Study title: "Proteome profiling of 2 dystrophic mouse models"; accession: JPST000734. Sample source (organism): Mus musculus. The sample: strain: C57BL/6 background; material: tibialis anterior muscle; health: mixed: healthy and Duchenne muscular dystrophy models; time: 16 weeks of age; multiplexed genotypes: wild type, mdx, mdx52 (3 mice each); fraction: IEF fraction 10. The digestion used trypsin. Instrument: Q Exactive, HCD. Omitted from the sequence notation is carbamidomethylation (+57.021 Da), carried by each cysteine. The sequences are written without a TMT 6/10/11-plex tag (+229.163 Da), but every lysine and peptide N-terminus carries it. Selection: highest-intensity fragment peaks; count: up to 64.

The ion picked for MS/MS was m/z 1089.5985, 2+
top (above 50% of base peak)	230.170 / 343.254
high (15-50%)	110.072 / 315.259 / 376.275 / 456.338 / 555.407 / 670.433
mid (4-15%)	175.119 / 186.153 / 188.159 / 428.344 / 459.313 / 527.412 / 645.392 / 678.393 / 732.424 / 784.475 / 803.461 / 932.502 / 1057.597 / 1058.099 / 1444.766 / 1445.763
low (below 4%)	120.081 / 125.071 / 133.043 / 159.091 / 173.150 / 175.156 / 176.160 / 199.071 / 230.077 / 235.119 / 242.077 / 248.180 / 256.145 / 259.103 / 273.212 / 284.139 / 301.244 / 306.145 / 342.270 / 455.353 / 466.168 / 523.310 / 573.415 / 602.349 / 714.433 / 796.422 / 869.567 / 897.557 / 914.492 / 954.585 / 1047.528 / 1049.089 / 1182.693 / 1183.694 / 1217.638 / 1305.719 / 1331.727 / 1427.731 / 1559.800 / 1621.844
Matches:
* IIVN[Deamidated]NLGIDEASWM[Oxidation]K - 98%
Molecular formula: C92[13C]8H162N20[15N]2O29S
Error: +0.8 ppm
Matched intensity: 80%
Backbone bonds with an ion: 11 of 14
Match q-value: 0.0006
Source protein: Ryanodine receptor 1 (Ryr1, E9PZQ0)
Measured neutral mass: 2177.182 Da
Stretches of unproven order: I8-D9, E10-A11, S12-W13
Matched peaks: {"y1": 376.275, "y2": 523.310, "y4": 796.422, "b1": 343.254, "b2": 456.338, "b3": 555.407, "b4": 670.433, "b5": 784.475, "b6": 897.557, "b7": 954.585, "b9": 1182.693, "y2-CH4SO": 459.313, "y3-CH4SO": 645.392, "y4-CH4SO": 732.424, "y5-CH4SO": 803.461, "y6-CH4SO": 932.502, "y7-CH4SO": 1047.528, "y9-CH4SO": 1217.638, "y11-CH4SO": 1444.766, "a1": 315.259, "a2": 428.344, "a3": 527.412, "a6": 869.567, "prec-CH4SO^2": 1057.597, "int N[Deamidated]N": 230.077, "imm W": 159.091, "tag ion": 230.170, "prec-CH4SO^2+i": 1058.099, "b9+i": 1183.694, "y11-CH4SO+i": 1445.763}